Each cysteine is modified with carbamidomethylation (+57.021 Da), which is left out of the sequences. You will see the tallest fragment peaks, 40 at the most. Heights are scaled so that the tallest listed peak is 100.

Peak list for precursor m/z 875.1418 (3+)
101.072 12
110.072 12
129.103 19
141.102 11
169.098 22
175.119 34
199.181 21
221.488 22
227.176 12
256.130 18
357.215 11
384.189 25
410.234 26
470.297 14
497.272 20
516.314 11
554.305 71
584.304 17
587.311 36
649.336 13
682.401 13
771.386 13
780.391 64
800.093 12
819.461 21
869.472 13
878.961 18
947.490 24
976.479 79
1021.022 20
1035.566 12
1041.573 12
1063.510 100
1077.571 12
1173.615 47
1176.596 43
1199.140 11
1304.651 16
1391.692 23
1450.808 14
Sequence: LLSGVLFHSSPALQPAADHKPGPGAR (prob. 90%)
Molecular formula: C118H187N35O33 | Theoretical neutral mass: 2622.4031 Da | Precursor error: +0.2 ppm | Explained intensity: 51% | Bonds covered: 11 of 25 | From protein: Mannosyl-oligosaccharide 1,2-alpha-mannosidase IA (MAN1A1, P33908) | Protein positions: 68-93 | Residues the ladder does not order: S3-V5, P11-Q14, P15-D18, P21-A25
What each peak is:
554.305,y6+
1173.615,y12+
587.311,y12++
175.119,y1+
410.234,y8++
947.490,y19++
169.098,internal-PA
199.181,a2+
819.461,y8+
1021.022,y20++
256.130,internal-SPA
878.961,y18++
1450.808,b14+
470.297,b5+
682.401,y7+
869.472,parent-NH3+++
1041.573,b10+
110.072,Imm-H
1077.571,y21++
1035.566,b20++
227.176,b2+
101.072,Imm-Q
357.215,internal-LSGV
141.102,internal-PA-CO

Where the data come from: The origin of the sample is Homo sapiens. Recorded for this sample: material: bladder tissue; method: LC-MS/MS, Q Exactive HF. Digestion of the proteins employed trypsin. Ions fragmented via HCD.